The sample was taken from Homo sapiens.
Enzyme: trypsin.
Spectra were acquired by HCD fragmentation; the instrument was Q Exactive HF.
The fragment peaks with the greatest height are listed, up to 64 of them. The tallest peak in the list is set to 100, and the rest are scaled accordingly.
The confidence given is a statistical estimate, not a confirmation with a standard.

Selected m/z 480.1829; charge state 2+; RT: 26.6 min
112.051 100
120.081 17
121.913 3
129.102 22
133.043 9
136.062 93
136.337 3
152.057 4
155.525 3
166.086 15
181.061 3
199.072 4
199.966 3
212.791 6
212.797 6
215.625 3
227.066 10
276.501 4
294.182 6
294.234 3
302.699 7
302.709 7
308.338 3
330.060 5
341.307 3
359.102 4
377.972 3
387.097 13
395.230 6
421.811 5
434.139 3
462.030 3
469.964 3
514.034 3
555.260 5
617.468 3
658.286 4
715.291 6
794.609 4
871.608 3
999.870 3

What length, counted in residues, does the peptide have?
Number of residues: 7.

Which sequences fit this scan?
EDC(cam)C(cam)TKF
P(correct): 99%
Other possibilities: nothing close

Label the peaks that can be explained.
m/z 120.08: Imm-F
m/z 133.04: Imm-C(cam)
m/z 166.09: y1
m/z 227.07: b2-H2O
m/z 294.18: y2
m/z 387.10: b3-H2O
m/z 395.23: y3
m/z 555.26: y4
m/z 715.29: y5

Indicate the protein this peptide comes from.
Neuronal membrane glycoprotein M6-b (GPM6B, Q13491), residues 259 to 265.